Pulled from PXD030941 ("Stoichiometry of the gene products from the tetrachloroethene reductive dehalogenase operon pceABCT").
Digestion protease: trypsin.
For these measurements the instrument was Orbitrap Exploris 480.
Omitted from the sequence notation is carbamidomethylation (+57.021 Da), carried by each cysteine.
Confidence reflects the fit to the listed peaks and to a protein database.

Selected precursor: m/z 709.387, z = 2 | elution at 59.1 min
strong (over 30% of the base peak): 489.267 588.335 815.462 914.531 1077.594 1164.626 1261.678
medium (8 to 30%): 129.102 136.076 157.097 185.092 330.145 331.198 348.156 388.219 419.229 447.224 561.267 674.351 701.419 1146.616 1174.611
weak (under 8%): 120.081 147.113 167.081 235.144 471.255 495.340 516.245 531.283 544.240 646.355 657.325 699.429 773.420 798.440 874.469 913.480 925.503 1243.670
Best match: GVPSYVNIVTGPSK [99%]
PTMs: none | Monoisotopic mass: 1416.7613 Da | Matched intensity: 91% | Backbone bonds with an ion: 11 of 13 | Order not fixed by the main ion series: G1-V2, P12-S13
Labelled peaks: 147.113 = y1; 331.198 = y3; 388.219 = y4; 489.267 = y5; 588.335 = y6; 701.419 = y7; 815.462 = y8; 914.531 = y9; 1077.594 = y10; 1164.626 = y11; 1261.678 = y12; 157.097 = b2; 471.255 = y5-H2O; 798.440 = y8-NH3; 1146.616 = y11-H2O; 1243.670 = y12-H2O; 129.102 = a2; 167.081 = int PS-H2O; 185.092 = int PS; 330.145 = int PSY-H2O; 348.156 = int PSY; 447.224 = int VPSY; 561.267 = int PSYVN; 674.351 = int PSYVNI; 136.076 = Y immonium